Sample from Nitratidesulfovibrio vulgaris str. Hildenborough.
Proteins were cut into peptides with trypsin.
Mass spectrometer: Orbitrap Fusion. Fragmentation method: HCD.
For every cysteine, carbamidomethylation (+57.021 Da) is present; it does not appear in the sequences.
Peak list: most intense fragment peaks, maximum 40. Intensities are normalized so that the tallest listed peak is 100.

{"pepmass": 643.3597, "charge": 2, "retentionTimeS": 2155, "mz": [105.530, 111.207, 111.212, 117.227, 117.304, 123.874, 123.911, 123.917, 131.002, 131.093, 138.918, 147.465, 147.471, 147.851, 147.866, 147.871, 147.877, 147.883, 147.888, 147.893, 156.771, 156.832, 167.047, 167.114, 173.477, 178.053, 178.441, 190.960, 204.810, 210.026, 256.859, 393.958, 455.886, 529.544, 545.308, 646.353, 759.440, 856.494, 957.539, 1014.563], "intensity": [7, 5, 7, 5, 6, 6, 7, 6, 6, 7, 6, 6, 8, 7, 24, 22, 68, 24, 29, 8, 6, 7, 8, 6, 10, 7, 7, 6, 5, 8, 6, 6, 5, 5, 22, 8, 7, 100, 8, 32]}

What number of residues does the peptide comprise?
Number of residues: 13.

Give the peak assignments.
y5 = 545.308, y6 = 646.353, y7 = 759.440, y8 = 856.494, y9 = 957.539, y10 = 1014.563

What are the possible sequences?
ASIGTPLTPTATR
P(correct): 99%

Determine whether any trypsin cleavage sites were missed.
None were missed.